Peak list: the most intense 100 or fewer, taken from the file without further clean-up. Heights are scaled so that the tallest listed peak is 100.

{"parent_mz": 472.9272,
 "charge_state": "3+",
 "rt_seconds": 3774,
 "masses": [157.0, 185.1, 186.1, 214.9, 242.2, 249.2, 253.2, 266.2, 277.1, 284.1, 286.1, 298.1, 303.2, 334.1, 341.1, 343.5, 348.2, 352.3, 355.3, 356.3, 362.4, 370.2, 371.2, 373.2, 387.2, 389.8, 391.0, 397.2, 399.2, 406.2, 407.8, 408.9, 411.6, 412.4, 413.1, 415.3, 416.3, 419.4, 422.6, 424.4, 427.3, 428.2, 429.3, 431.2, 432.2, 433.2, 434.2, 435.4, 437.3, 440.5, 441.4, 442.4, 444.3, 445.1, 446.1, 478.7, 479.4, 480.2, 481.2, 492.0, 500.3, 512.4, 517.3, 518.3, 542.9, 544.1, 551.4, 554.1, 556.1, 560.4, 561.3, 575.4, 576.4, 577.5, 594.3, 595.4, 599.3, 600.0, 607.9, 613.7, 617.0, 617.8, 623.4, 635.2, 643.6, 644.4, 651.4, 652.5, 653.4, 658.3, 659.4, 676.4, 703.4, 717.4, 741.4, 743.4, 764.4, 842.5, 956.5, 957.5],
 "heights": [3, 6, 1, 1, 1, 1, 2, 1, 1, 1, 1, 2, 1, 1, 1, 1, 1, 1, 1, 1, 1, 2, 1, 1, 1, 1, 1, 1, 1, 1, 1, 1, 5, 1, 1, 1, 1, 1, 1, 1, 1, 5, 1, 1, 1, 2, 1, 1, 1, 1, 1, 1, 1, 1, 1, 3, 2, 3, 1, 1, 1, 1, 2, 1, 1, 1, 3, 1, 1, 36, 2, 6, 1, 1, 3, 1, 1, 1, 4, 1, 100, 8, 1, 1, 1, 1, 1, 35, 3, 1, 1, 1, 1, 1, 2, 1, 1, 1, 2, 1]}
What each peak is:
ion	m/z
y11 2+	617.0
y10 2+	560.4
y12 2+	652.5
b2	185.1
b6	575.4
y11 3+	411.6
y11-H2O 2+	607.9
a2	157.0
y10-H2O 2+	551.4
y5	594.3
y9 2+	478.7
y4	480.2
b6 isotope	576.4
y5 isotope	595.4
y4 isotope	481.2
Peptide call: IAIYGGTFNPVHK
Est. probability: 99%
Theoretical neutral mass: 1415.7561 Da
Order not shown by the fragments: T7-F8, P10-K13

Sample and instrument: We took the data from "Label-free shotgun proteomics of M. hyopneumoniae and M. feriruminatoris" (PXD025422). Species listed for the study: Mesomycoplasma hyopneumoniae 232 and Mycoplasma feriruminatoris. The digestion used trypsin. How were the spectra acquired? On LTQ Orbitrap Velos, using CID. Expect fragment mass errors of up to 0.5 m/z.